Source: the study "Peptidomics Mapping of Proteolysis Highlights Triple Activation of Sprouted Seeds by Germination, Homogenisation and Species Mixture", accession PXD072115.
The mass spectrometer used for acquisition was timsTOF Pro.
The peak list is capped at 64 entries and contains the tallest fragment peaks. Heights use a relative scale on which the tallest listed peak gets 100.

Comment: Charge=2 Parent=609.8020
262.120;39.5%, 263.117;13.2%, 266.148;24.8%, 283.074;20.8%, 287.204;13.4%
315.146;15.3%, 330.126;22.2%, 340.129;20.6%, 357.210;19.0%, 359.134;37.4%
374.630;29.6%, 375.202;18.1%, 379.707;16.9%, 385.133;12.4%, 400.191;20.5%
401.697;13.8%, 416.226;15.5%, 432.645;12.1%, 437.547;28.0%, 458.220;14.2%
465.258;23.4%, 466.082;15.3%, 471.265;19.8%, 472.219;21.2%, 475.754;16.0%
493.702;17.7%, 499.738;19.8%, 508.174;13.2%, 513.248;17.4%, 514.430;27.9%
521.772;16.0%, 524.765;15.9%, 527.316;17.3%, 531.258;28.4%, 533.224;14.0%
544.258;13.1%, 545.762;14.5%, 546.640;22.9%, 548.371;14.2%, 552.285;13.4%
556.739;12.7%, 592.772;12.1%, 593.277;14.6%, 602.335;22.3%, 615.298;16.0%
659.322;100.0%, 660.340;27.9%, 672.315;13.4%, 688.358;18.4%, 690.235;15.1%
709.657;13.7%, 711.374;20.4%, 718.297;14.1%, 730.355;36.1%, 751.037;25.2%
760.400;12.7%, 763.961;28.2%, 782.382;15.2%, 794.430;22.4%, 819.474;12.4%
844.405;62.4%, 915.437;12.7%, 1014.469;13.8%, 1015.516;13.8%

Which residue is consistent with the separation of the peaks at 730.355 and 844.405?
The observed gap, 114.050, agrees with the residue mass of asparagine (N), 114.043.

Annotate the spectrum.
262.12 b3, 375.20 b4, 400.19 y3-NH3, 472.22 b5-NH3, 531.26 y4, 659.32 y5, 730.36 y6, 844.41 y7

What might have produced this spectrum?
GFGINAQNNQR
Estimated confidence: 0.99
Runners-up: none

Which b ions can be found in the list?
b3 and b4.